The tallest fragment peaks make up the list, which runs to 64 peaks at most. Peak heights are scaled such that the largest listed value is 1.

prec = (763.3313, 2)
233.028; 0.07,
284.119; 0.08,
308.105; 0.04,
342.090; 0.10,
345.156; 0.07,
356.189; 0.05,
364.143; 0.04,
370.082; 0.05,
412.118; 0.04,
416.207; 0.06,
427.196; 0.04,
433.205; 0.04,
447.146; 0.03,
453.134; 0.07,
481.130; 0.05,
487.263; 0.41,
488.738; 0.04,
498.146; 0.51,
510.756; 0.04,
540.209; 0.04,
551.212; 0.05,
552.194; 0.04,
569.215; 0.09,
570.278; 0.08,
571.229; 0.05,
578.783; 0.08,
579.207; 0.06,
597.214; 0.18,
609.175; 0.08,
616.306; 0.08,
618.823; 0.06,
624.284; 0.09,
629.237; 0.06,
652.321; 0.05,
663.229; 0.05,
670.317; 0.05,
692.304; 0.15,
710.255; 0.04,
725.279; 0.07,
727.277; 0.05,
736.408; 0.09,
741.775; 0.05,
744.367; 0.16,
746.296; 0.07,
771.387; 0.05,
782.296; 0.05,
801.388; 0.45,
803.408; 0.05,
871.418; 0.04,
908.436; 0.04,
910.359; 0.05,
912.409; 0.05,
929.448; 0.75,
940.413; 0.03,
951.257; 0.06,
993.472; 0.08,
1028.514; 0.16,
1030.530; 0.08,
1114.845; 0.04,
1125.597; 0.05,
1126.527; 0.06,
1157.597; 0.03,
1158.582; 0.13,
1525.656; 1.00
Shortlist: {"C(cys)FQVQGQEPQSR": 0.90}
Chemical formula: C61H96N20O22S2 | Intensity explained: 63% | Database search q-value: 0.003 | Residues whose order the peaks leave open: P9-R12
Matched peaks:
233.028; 0.07 "?",
284.119; 0.08 "?",
308.105; 0.04 "?",
342.090; 0.10 "a2",
345.156; 0.07 "?",
356.189; 0.05 "?",
364.143; 0.04 "?",
370.082; 0.05 "b2",
412.118; 0.04 "?",
416.207; 0.06 "?",
427.196; 0.04 "?",
433.205; 0.04 "?",
447.146; 0.03 "?",
453.134; 0.07 "?",
481.130; 0.05 "b3-NH3",
487.263; 0.41 "y4",
488.738; 0.04 "?",
498.146; 0.51 "b3",
510.756; 0.04 "?",
540.209; 0.04 "?",
551.212; 0.05 "?",
552.194; 0.04 "?",
569.215; 0.09 "?",
570.278; 0.08 "y10-NH3++",
571.229; 0.05 "?",
578.783; 0.08 "y10++",
579.207; 0.06 "b4-H2O",
597.214; 0.18 "b4",
609.175; 0.08 "?",
616.306; 0.08 "y5",
618.823; 0.06 "?",
624.284; 0.09 "?",
629.237; 0.06 "?",
652.321; 0.05 "y11++",
663.229; 0.05 "?",
670.317; 0.05 "?",
692.304; 0.15 "?",
710.255; 0.04 "?",
725.279; 0.07 "b5",
727.277; 0.05 "?",
736.408; 0.09 "?",
741.775; 0.05 "?",
744.367; 0.16 "y6",
746.296; 0.07 "?",
771.387; 0.05 "?",
782.296; 0.05 "b6",
801.388; 0.45 "y7",
803.408; 0.05 "?",
871.418; 0.04 "?",
908.436; 0.04 "?",
910.359; 0.05 "b7",
912.409; 0.05 "y8-NH3",
929.448; 0.75 "y8",
940.413; 0.03 "?",
951.257; 0.06 "?",
993.472; 0.08 "?",
1028.514; 0.16 "y9",
1030.530; 0.08 "?",
1114.845; 0.04 "?",
1125.597; 0.05 "?",
1126.527; 0.06 "?",
1157.597; 0.03 "?",
1158.582; 0.13 "?",
1525.656; 1.00 "precursor"

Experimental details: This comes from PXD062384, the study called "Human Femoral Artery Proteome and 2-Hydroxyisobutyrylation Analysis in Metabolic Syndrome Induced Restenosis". This sample is of Homo sapiens origin. Proteolysis was carried out with trypsin. The instrument in this experiment was timsTOF Pro. The peak lists were processed by MaxQuant, which moves fragments of known charge to their 1+ m/z.